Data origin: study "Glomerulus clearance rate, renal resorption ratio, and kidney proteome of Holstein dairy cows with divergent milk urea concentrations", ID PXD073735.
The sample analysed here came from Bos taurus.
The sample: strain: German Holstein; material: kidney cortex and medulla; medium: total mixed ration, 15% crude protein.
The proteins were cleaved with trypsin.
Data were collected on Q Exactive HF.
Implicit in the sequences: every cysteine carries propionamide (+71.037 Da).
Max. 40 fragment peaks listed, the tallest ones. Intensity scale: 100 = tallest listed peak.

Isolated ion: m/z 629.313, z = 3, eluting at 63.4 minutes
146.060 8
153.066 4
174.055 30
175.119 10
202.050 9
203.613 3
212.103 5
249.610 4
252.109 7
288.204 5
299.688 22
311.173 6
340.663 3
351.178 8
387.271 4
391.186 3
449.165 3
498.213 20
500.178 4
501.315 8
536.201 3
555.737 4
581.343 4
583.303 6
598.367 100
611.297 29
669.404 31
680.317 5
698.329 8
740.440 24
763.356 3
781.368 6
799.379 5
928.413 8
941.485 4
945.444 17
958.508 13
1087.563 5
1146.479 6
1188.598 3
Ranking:
1. HNVM[Oxidation]ISTEW[Dioxidation]AAPNVLR (very likely, 90%)
Molecular formula: C81H128N24O26S
Share of listed intensity explained: 82%
Backbone bonds with an ion: 14 of 15
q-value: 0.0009
Source protein: Methanethiol oxidase (SELENBP1, Q2KJ32)
Organism: Bos taurus
Order taken from the database: H1-N2
Peak assignments: [(175.119, "y1"), (212.103, "PN internal"), (249.610, "b4++"), (252.109, "b2"), (288.204, "y2"), (299.688, "y5++"), (311.173, "PNV internal"), (340.663, "b6-H2O++"), (351.178, "b3"), (387.271, "y3"), (391.186, "b7-H2O++"), (449.165, "TEW[Dioxidation] internal"), (498.213, "b4"), (501.315, "y4"), (536.201, "STEW[Dioxidation] internal"), (581.343, "y5-NH3"), (583.303, "a5"), (598.367, "y5"), (611.297, "b5"), (669.404, "y6"), (680.317, "b6-H2O"), (698.329, "b6"), (740.440, "y7"), (781.368, "b7-H2O"), (799.379, "b7"), (928.413, "b8"), (941.485, "y8-NH3"), (958.508, "y8"), (1087.563, "y9"), (1146.479, "b9"), (1188.598, "y10")]